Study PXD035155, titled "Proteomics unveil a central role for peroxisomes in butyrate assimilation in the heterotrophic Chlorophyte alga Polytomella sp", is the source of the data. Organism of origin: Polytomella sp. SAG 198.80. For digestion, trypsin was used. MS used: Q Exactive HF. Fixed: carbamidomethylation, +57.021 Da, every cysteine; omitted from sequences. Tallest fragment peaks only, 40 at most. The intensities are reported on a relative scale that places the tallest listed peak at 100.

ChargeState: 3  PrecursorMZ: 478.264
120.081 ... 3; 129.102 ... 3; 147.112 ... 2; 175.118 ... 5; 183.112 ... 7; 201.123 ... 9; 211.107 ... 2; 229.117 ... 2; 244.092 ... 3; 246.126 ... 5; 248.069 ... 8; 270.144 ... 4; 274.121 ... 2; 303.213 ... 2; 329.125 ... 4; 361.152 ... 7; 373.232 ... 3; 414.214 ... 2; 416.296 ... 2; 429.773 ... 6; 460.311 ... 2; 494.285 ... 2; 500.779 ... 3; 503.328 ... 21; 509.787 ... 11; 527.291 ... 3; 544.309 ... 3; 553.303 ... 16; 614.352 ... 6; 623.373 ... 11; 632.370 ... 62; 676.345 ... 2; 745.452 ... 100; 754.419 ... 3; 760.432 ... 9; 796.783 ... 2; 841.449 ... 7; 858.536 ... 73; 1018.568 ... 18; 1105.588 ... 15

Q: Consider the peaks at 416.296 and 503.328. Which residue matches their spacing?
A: gap=87.032; residue=serine (S); residue mass=87.032

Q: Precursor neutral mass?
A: 1431.770 Da, which is the difference m/z − 1.00728 multiplied by 3.

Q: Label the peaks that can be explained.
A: y1 +R (175.118) | y2 +K (303.213) | y3 +I (416.296) | y4 +S (503.328) | y5 +E (632.370) | y6 +L (745.452) | y6^2 (373.232) | y7 +L (858.536) | y7^2 (429.773) | y8 +C (1018.568) | y8^2 (509.787) | y9^2 +S (553.303) | b2 +EV (229.117) | y8-18^2 (500.779) | b2-18 (211.107) | a2 (201.123) | internal-CL-28 (246.126) | internal-SC (248.069) | internal-CL (274.121) | internal-SCL (361.152)

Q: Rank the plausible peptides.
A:
- EVVSCLLESIKR (confidence 0.99)

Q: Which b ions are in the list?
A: b2.

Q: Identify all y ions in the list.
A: y1, y2, y3, y4, y5, y6, y7, y8 and y9.

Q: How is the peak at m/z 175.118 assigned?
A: m/z 175.118 is assigned as y1, that is, the last residue (R), charge 1+.